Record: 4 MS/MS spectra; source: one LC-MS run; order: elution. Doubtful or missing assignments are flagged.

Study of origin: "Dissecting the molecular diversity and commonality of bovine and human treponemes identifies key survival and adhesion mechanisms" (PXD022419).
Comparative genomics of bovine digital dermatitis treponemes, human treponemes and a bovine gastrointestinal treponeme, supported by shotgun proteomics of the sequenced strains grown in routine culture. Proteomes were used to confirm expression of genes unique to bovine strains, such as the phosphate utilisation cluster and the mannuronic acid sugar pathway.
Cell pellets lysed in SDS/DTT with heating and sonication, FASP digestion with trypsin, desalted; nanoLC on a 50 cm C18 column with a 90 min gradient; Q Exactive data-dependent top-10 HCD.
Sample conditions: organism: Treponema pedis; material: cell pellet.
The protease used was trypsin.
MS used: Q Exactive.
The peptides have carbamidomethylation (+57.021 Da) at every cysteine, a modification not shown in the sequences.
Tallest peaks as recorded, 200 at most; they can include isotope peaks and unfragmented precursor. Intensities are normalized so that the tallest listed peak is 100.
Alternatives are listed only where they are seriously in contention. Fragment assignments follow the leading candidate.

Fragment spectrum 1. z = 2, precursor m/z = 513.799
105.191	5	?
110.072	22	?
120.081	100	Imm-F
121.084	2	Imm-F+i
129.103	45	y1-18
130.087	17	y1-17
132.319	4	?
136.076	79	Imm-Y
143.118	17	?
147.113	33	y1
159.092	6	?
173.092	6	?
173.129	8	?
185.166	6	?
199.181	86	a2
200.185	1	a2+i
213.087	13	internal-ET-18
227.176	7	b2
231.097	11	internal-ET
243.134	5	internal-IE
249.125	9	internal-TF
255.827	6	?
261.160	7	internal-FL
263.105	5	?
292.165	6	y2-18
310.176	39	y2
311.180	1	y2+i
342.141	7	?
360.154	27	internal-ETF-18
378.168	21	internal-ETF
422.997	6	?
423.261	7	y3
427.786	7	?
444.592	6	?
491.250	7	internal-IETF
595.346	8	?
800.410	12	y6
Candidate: LIETFLYK, 0.95
Monoisotopic mass: 1025.5797 Da
Cleavages seen: 4 of 7

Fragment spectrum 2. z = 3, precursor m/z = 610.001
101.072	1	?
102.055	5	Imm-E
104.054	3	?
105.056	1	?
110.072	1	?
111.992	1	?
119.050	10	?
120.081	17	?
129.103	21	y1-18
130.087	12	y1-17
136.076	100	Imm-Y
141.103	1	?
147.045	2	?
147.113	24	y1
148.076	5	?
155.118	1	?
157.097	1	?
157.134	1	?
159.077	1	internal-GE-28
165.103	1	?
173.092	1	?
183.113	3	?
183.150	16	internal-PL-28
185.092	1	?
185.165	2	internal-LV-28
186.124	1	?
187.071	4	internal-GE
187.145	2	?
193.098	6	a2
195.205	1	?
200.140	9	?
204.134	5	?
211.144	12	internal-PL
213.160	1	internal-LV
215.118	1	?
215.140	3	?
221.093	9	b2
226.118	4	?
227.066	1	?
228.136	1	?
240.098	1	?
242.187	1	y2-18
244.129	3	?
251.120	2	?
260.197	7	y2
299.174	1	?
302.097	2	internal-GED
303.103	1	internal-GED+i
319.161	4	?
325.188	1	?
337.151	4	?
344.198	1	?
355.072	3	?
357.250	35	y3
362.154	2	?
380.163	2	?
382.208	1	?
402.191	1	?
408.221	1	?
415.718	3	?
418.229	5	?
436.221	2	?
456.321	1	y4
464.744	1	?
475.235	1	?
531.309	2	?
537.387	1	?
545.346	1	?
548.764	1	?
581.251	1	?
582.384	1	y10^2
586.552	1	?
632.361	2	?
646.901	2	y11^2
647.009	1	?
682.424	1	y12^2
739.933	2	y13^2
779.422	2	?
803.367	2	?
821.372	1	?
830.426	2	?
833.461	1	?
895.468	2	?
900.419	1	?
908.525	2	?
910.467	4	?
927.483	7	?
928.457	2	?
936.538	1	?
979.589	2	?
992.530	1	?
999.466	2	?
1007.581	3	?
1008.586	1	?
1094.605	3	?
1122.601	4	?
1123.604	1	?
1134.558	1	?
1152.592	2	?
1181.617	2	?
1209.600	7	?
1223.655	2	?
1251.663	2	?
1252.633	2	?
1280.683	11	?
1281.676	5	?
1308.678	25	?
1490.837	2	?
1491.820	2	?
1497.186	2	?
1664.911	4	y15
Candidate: YGEDAELERVPLVPLK, 0.99
Monoisotopic mass: 1826.9778 Da
Cleavages seen: 10 of 15
Probably mixed in: AKFDGSNTVMFTIVDGK/3 at m/z 610.64, with 200.140: b2, 204.134: y2, 319.161: y3, 418.229: y4, 632.361: y6, 910.467: y8

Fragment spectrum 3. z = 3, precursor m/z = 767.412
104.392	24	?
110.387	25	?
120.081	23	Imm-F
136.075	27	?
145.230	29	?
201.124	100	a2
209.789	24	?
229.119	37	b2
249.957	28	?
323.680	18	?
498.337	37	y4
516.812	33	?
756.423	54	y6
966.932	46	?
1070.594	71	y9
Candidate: DILEFANTVNLNSIEEPILR, 0.60

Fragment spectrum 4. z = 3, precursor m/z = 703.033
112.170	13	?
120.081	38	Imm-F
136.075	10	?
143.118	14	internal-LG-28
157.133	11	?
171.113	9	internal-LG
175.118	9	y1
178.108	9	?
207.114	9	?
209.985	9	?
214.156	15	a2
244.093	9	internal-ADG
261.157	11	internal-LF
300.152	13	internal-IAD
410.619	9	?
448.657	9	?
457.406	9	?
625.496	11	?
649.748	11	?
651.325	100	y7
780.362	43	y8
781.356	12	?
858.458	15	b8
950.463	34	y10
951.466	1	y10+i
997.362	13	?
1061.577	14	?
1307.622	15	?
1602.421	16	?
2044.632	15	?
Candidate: QIADLFLGLADGLEGGSFAGR, 0.90
Monoisotopic mass: 2106.0746 Da
Cleavages seen: 5 of 20